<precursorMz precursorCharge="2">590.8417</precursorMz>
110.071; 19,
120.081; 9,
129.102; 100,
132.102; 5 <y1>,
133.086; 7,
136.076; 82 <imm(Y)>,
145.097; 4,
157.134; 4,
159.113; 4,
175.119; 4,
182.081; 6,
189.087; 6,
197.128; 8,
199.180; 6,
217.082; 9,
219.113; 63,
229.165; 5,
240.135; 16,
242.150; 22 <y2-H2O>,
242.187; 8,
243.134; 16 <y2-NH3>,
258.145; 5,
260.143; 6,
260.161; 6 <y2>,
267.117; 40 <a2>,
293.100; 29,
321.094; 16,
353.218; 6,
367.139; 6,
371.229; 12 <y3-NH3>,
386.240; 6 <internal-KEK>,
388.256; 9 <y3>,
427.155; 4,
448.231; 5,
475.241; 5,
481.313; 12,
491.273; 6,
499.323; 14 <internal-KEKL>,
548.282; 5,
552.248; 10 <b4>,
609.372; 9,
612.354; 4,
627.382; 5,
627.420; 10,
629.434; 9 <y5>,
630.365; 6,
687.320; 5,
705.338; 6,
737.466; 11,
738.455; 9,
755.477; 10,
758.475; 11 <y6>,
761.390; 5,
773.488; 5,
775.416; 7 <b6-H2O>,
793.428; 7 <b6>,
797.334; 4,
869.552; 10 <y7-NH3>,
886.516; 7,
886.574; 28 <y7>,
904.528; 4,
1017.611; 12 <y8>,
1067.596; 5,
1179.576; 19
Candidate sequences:
1. YMKEKLKQL | very high
Modifications: none
Chemical formula: C54H93N13O14S
Monoisotopic mass: 1179.6686 Da
Intensity explained: 38%
Bond coverage: 7 of 8
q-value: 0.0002
Protein: General vesicular transport factor p115 (USO1, O60763)
Protein positions: 559-567
Taxon: Homo sapiens
Measured neutral mass: 1179.669 Da

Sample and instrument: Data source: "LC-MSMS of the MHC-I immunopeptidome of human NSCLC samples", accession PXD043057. Taxonomy: Homo sapiens. The sample: material: lung tumor tissue; clinical group: non-small cell lung carcinoma; extract: MHC class I immunoprecipitation (W6/32), eluted peptides. The samples were not digested with a protease. MS/MS acquired on orbitrap.